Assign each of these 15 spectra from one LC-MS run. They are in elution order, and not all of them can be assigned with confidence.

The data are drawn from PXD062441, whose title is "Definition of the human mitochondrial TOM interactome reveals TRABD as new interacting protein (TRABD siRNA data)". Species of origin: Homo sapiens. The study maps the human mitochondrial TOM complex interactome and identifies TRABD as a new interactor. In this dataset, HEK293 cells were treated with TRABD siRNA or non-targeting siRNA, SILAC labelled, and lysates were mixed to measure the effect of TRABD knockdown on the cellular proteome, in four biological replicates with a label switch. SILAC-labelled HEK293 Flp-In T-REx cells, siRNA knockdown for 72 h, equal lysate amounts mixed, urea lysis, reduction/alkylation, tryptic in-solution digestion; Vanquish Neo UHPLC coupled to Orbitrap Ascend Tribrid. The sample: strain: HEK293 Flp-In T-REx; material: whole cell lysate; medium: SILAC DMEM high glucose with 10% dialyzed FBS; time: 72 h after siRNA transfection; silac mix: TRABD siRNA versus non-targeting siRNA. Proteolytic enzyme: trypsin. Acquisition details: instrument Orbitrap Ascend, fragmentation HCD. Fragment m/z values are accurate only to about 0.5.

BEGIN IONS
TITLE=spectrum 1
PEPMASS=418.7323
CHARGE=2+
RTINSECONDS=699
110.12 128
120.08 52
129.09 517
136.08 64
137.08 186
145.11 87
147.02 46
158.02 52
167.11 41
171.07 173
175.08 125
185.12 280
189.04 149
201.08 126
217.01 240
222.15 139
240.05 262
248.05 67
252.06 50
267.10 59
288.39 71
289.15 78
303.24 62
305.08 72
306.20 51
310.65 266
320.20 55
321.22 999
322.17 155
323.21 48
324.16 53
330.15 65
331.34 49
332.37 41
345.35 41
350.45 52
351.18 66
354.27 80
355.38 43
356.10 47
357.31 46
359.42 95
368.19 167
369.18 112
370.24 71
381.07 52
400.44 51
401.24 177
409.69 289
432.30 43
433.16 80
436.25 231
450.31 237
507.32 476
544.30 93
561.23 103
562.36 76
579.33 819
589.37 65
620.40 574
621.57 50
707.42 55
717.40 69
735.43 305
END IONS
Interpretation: TDLADK[+8.0142]R[+10.0083]
Confidence: 99%
Mass error: -2.2 ppm
Bonds covered: 6 of 6
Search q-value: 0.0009
Neutral mass: 835.450 Da
Marked peaks: 185.12 y1 | 321.22 y2 | 436.25 y3 | 507.32 y4 | 620.40 y5 | 310.65 y5²⁺ | 735.43 y6 | 368.19 y6²⁺ | 217.01 b2 | 330.15 b3 | 401.24 b4 | 167.11 y1-H2O | 303.24 y2-H2O | 717.40 y6-H2O | 189.04 a2 | 409.69 p-H2O²⁺ | 621.57 y5 M+1

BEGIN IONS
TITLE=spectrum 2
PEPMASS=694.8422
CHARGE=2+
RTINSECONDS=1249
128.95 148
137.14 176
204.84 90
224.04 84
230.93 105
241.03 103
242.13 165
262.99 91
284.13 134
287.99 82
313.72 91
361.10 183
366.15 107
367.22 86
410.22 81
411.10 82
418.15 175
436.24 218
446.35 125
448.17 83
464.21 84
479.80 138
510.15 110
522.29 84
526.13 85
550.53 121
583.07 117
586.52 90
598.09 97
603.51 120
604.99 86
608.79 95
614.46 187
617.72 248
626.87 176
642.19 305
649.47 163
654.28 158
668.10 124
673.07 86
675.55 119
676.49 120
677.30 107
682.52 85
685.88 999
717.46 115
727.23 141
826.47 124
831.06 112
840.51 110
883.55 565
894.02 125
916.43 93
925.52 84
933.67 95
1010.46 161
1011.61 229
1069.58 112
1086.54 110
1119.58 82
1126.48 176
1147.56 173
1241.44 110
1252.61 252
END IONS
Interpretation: K[+8.0142]GDEC[+57.0215]ELLGHSK[+8.0142]
Confidence: 99%
Mass error: -2.7 ppm
Bonds covered: 6 of 11
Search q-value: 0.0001
Protein: Elongation factor Tu, mitochondrial (TUFM, P49411)
Neutral mass: 1387.670 Da
Marked peaks: 242.13 y2 | 436.24 y4 | 1252.61 y11 | 626.87 y11²⁺ | 727.23 b6 | 840.51 b7 | 1010.46 b9 | 1147.56 b10 | 137.14 y1-H2O | 410.22 a4 | 685.88 p-H2O²⁺

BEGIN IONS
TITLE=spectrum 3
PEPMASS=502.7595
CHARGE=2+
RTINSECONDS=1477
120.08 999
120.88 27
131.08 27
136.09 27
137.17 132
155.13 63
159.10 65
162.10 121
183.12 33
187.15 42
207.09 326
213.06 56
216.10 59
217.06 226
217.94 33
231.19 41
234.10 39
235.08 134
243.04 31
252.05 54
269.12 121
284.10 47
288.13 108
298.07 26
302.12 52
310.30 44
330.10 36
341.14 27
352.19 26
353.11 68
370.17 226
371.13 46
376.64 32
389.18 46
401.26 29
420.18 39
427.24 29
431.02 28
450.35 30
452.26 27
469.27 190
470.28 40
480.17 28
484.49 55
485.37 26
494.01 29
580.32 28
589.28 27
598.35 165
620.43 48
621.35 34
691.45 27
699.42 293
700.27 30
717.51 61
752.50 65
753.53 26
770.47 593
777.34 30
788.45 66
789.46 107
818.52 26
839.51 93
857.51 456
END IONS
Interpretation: FSATEVTNK[+8.0142]
Confidence: 99%
Mass error: -2.1 ppm
Bonds covered: 8 of 8
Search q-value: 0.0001
Protein: Cell cycle and apoptosis regulator protein 2 (CCAR2, Q8N163)
Neutral mass: 1003.504 Da
Marked peaks: 155.13 y1 | 269.12 y2 | 370.17 y3 | 469.27 y4 | 598.35 y5 | 699.42 y6 | 770.47 y7 | 857.51 y8 | 235.08 b2 | 137.17 y1-H2O | 352.19 y3-H2O | 452.26 y4-NH3 | 580.32 y5-H2O | 752.50 y7-H2O | 839.51 y8-H2O | 217.06 b2-H2O | 288.13 b3-H2O | 389.18 b4-H2O | 207.09 a2 | 371.13 y3 M+1 | 470.28 y4 M+1 | 700.27 y6 M+1 | 753.53 y7-H2O M+1

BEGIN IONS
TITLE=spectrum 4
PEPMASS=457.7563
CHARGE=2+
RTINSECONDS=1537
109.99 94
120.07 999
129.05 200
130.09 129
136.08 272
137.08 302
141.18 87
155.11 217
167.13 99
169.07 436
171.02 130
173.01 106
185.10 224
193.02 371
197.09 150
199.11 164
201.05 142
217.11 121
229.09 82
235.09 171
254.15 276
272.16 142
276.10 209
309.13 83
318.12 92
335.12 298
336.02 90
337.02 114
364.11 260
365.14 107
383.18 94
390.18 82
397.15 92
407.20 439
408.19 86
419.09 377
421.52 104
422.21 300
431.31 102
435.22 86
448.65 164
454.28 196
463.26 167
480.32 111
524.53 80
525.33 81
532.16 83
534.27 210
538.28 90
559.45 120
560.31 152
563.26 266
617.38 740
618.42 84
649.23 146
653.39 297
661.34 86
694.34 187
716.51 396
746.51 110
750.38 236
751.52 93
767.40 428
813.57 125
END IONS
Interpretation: TPVYAEVK[+8.0142]
Confidence: 99%
Mass error: -2.2 ppm
Bonds covered: 7 of 7
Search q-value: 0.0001
Neutral mass: 913.498 Da
Marked peaks: 155.11 y1 | 254.15 y2 | 383.18 y3 | 454.28 y4 | 617.38 y5 | 716.51 y6 | 813.57 y7 | 407.20 y7²⁺ | 199.11 b2 | 661.34 b6 | 137.08 y1-H2O | 171.02 a2 | 136.08 imm. Y | 618.42 y5 M+1

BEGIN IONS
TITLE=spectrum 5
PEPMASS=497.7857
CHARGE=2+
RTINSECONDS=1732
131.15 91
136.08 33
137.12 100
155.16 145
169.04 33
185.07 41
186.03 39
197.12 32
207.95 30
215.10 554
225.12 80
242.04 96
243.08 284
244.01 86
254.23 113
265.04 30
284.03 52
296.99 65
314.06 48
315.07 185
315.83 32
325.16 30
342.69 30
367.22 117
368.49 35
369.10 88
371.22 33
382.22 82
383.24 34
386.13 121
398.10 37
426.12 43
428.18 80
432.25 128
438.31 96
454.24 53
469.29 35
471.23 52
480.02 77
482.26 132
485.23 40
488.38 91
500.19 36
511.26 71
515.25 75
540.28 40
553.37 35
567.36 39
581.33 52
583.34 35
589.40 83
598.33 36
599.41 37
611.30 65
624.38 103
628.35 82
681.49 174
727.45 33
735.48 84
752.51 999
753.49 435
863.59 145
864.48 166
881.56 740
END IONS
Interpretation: IEANEALVK[+8.0142]
Confidence: 99%
Mass error: -1.8 ppm
Bonds covered: 8 of 8
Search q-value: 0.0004
Protein: ATP synthase F(1) complex subunit delta, mitochondrial (ATP5F1D, P30049)
Neutral mass: 993.557 Da
Marked peaks: 155.16 y1 | 254.23 y2 | 367.22 y3 | 438.31 y4 | 567.36 y5 | 681.49 y6 | 752.51 y7 | 881.56 y8 | 243.08 b2 | 428.18 b4 | 628.35 b6 | 137.12 y1-H2O | 735.48 y7-NH3 | 863.59 y8-H2O | 864.48 y8-NH3 | 432.25 y8-H2O²⁺ | 225.12 b2-H2O | 540.28 b5-NH3 | 611.30 b6-NH3 | 215.10 a2 | 753.49 y7 M+1

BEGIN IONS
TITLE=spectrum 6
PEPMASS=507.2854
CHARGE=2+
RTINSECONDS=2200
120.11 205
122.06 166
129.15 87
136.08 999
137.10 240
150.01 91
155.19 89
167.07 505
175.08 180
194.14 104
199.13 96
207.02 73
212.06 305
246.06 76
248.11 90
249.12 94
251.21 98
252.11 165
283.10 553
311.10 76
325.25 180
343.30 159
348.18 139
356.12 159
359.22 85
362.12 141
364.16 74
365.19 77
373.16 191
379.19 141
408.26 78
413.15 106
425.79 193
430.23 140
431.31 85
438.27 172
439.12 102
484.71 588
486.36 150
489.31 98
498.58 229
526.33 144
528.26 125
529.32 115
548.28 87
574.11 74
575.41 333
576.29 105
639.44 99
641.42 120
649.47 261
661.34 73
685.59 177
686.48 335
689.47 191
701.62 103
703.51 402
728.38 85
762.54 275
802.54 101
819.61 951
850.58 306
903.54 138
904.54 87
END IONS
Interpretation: YFQHLLGK[+8.0142]
Confidence: 99%
Mass error: -2.3 ppm
Bonds covered: 7 of 7
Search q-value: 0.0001
Protein: Hypoxia up-regulated protein 1 (HYOU1, Q9Y4L1)
Neutral mass: 1012.556 Da
Marked peaks: 155.19 y1 | 212.06 y2 | 325.25 y3 | 438.27 y4 | 575.41 y5 | 703.51 y6 | 850.58 y7 | 425.79 y7²⁺ | 311.10 b2 | 689.47 b5 | 802.54 b6 | 194.14 y2-H2O | 686.48 y6-NH3 | 283.10 a2 | 548.28 a4 | 661.34 a5 | 498.58 p-H2O²⁺ | 120.11 imm. F

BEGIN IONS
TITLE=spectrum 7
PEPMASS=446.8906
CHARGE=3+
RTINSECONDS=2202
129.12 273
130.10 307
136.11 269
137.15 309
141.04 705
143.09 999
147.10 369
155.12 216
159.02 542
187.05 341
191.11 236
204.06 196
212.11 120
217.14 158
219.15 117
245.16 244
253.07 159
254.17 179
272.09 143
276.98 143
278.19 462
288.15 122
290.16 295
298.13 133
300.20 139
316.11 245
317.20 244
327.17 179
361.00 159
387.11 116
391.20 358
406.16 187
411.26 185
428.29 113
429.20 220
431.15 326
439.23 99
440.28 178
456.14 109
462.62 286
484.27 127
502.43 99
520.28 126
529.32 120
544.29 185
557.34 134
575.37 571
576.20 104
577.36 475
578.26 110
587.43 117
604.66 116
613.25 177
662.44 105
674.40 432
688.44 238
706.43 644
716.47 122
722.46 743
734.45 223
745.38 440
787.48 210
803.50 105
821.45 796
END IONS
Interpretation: LWDHATMTEVK[+8.0142]
Confidence: 99%
Mass error: -2.2 ppm
Bonds covered: 7 of 10
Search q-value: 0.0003
Protein: Serine-threonine kinase receptor-associated protein (STRAP, Q9Y3F4)
Neutral mass: 1337.650 Da
Marked peaks: 155.12 y1 | 254.17 y2 | 484.27 y4 | 716.47 y6 | 787.48 y7 | 520.28 y9²⁺ | 613.25 y10²⁺ | 300.20 b2 | 428.29 b7²⁺ | 137.15 y1-H2O | 272.09 a2 | 387.11 a3 | 159.02 imm. W

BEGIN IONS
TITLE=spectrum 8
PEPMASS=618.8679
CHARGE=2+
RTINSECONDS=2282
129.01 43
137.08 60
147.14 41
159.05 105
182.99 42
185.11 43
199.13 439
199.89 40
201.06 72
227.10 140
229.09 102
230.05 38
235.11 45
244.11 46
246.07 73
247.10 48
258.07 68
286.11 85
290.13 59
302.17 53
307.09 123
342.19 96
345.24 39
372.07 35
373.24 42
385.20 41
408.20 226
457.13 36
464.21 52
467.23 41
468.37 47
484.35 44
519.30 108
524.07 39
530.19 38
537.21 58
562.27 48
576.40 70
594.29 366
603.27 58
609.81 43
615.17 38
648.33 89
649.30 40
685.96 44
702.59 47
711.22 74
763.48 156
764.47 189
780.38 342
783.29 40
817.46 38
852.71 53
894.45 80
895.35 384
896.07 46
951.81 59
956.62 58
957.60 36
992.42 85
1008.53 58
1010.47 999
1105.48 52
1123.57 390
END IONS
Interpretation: unidentified
Neutral mass: 1235.721 Da

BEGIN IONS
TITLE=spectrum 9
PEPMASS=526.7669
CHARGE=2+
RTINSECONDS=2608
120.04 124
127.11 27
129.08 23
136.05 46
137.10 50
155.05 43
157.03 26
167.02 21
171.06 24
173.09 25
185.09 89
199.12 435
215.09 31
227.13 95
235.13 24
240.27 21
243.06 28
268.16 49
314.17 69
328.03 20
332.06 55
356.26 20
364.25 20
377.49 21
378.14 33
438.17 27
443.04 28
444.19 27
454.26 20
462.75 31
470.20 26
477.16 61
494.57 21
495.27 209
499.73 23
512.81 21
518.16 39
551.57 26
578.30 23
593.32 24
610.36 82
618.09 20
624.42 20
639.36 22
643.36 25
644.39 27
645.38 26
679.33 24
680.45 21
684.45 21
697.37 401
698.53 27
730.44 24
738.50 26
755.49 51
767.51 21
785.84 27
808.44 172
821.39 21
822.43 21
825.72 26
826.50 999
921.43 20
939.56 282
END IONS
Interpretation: LLESDYFR[+10.0083]
Confidence: 99%
Mass error: -2.0 ppm
Bonds covered: 7 of 7
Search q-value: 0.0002
Protein: ERO1-like protein alpha (ERO1A, Q96HE7)
Neutral mass: 1051.519 Da
Marked peaks: 185.09 y1 | 332.06 y2 | 495.27 y3 | 610.36 y4 | 697.37 y5 | 826.50 y6 | 939.56 y7 | 227.13 b2 | 356.26 b3 | 314.17 y2-H2O | 593.32 y4-NH3 | 679.33 y5-H2O | 808.44 y6-H2O | 921.43 y7-H2O | 199.12 a2 | 120.04 imm. F | 136.05 imm. Y | 698.53 y5 M+1

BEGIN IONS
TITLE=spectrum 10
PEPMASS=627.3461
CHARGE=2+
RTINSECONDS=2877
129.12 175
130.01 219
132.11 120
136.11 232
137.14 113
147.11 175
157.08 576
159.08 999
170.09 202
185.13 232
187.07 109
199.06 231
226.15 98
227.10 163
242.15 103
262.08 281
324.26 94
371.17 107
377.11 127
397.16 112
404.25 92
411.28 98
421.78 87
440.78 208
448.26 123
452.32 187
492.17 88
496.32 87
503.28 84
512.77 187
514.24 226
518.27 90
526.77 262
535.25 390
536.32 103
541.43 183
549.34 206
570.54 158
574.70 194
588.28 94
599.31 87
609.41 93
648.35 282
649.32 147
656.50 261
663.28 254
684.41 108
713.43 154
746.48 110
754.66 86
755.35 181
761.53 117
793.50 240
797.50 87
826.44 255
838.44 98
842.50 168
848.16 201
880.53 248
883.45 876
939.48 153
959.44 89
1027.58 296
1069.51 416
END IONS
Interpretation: LLFSHDLVSGR[+10.0083]
Confidence: 99%
Mass error: -2.1 ppm
Bonds covered: 8 of 10
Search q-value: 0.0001
Protein: (E3-independent) E2 ubiquitin-conjugating enzyme (UBE2O, Q9C0C9)
Neutral mass: 1252.678 Da
Marked peaks: 185.13 y1 | 242.15 y2 | 541.43 y5 | 656.50 y6 | 793.50 y7 | 880.53 y8 | 440.78 y8²⁺ | 1027.58 y9 | 227.10 b2 | 713.43 b6 | 826.44 b7 | 1069.51 b10 | 535.25 b10²⁺ | 411.28 y4-NH3

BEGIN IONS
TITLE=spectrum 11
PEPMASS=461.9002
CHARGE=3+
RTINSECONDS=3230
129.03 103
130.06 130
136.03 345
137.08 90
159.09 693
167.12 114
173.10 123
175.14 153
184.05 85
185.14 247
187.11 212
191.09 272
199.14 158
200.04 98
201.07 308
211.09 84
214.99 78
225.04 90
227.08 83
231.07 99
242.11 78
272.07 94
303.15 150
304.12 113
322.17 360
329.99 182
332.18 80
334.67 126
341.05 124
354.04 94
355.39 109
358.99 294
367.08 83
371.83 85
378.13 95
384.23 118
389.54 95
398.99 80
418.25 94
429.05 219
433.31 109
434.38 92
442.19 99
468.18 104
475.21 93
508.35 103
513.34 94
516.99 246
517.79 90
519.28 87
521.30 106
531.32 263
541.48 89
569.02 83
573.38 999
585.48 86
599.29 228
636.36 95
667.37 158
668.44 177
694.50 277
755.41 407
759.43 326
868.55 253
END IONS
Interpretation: SVDDVLSHFAQR[+10.0083]
Confidence: 99%
Mass error: -2.2 ppm
Bonds covered: 7 of 11
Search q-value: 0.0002
Protein: Dynein axonemal assembly factor 5 (DNAAF5, Q86Y56)
Neutral mass: 1382.679 Da
Marked peaks: 185.14 y1 | 384.23 y3 | 531.32 y4 | 668.44 y5 | 755.41 y6 | 378.13 y6²⁺ | 868.55 y7 | 599.29 y10²⁺ | 187.11 b2 | 358.99 b7²⁺ | 167.12 y1-H2O | 513.34 y4-H2O | 159.09 a2

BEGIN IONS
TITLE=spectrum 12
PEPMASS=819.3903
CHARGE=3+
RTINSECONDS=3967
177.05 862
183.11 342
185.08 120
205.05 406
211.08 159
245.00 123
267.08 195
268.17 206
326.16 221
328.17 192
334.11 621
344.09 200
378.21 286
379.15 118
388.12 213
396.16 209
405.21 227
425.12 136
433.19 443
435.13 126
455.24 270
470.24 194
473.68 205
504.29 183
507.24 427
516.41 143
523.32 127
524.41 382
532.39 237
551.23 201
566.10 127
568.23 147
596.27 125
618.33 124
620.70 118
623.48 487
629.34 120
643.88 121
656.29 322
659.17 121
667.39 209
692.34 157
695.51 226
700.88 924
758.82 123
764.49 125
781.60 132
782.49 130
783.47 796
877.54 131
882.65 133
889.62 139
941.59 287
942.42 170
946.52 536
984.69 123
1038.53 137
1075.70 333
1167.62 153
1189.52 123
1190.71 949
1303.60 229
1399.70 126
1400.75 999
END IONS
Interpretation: GFEVVYMTEPIDEYC[+57.0215]VQQLK[+8.0142]
Confidence: 99%
Mass error: -1.6 ppm
Bonds covered: 15 of 19
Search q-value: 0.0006
Neutral mass: 2455.149 Da
Marked peaks: 268.17 y2 | 396.16 y3 | 524.41 y4 | 623.48 y5 | 783.47 y6 | 946.52 y7 | 1075.70 y8 | 1190.71 y9 | 1303.60 y10 | 1400.75 y11 | 700.88 y11²⁺ | 205.05 b2 | 334.11 b3 | 433.19 b4 | 532.39 b5 | 695.51 b6 | 378.21 y3-H2O | 1038.53 b9-H2O | 177.05 a2 | 504.29 a5 | 667.39 a6

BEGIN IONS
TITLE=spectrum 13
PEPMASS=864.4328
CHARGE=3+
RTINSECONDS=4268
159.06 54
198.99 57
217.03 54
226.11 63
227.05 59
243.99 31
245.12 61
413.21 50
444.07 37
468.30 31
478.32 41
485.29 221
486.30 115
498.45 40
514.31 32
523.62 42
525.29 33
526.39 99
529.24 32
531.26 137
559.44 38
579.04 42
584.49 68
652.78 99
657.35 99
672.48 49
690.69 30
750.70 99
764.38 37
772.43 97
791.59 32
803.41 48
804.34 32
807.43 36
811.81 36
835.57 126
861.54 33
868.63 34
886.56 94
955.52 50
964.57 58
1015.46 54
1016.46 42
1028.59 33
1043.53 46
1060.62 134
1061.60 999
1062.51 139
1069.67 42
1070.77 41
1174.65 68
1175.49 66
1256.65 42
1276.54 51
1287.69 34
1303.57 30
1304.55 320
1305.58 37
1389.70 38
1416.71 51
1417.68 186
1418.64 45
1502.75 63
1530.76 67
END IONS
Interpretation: R[+10.0083]VFIMDNC[+57.0215]EELIPEYLNFIR[+10.0083]
Confidence: 99%
Mass error: -2.4 ppm
Bonds covered: 13 of 19
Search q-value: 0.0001
Protein: Heat shock protein HSP 90-alpha (HSP90AA1, P07900)
Neutral mass: 2590.277 Da
Marked peaks: 559.44 y4 | 672.48 y5 | 835.57 y6 | 964.57 y7 | 1061.60 y8 | 531.26 y8²⁺ | 1174.65 y9 | 1287.69 y10 | 1416.71 y11 | 413.21 b3 | 526.39 b4 | 657.35 b5 | 772.43 b6 | 886.56 b7 | 1304.55 b10 | 652.78 b10²⁺ | 1417.68 b11 | 1530.76 b12 | 1043.53 y8-H2O | 1028.59 b8-H2O | 1062.51 y8 M+1 | 1305.58 b10 M+1 | 1418.64 b11 M+1

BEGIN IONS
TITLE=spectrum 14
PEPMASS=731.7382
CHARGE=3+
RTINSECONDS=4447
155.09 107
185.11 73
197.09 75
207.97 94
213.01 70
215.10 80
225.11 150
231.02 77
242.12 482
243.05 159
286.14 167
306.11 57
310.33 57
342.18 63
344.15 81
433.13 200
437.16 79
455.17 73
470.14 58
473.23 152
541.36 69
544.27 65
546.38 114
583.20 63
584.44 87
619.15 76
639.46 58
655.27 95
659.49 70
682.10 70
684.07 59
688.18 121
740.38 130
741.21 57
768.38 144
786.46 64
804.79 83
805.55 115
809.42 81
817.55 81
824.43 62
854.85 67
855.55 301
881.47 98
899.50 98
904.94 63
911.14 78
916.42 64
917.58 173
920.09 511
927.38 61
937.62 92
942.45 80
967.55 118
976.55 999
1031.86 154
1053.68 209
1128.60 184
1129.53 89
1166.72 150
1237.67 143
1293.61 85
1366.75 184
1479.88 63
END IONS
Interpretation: LQLETEIEALK[+8.0142]EELLFMK[+8.0142]
Confidence: 99%
Mass error: -2.6 ppm
Bonds covered: 15 of 17
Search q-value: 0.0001
Protein: Keratin, type I cytoskeletal 18 (KRT18, P05783)
Neutral mass: 2192.193 Da
Marked peaks: 155.09 y1 | 286.14 y2 | 433.13 y3 | 546.38 y4 | 659.49 y5 | 917.58 y7 | 1053.68 y8 | 1166.72 y9 | 1237.67 y10 | 1366.75 y11 | 684.07 y11²⁺ | 1479.88 y12 | 740.38 y12²⁺ | 804.79 y13²⁺ | 855.55 y14²⁺ | 920.09 y15²⁺ | 976.55 y16²⁺ | 242.12 b2 | 768.38 b13²⁺ | 824.43 b14²⁺ | 881.47 b15²⁺ | 899.50 y7-H2O | 911.14 y15-H2O²⁺ | 967.55 y16-H2O²⁺ | 225.11 b2-NH3 | 809.42 b7-H2O

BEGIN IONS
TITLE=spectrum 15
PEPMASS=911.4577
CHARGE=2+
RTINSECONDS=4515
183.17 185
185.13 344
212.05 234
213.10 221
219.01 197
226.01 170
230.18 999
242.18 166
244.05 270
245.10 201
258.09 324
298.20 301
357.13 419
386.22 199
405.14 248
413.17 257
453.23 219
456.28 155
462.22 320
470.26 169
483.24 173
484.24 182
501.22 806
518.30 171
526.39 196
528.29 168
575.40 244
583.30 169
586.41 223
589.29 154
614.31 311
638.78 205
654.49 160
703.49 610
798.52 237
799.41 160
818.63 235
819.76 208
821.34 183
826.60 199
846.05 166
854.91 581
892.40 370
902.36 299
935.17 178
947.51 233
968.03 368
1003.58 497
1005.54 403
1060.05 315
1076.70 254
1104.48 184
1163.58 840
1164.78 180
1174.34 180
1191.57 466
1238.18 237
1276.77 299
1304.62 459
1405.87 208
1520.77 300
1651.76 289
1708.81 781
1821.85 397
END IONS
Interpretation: FAADIISVLAMTMSGER[+10.0083]
Confidence: 99%
Mass error: -1.7 ppm
Bonds covered: 10 of 16
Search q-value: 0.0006
Protein: 26S proteasome non-ATPase regulatory subunit 2 (PSMD2, Q13200)
Neutral mass: 1820.901 Da
Marked peaks: 185.13 y1 | 589.29 y5 | 821.34 y7 | 892.40 y8 | 1005.54 y9 | 1104.48 y10 | 1191.57 y11 | 1304.62 y12 | 219.01 b2 | 405.14 b4 | 518.30 b5 | 902.36 p-H2O²⁺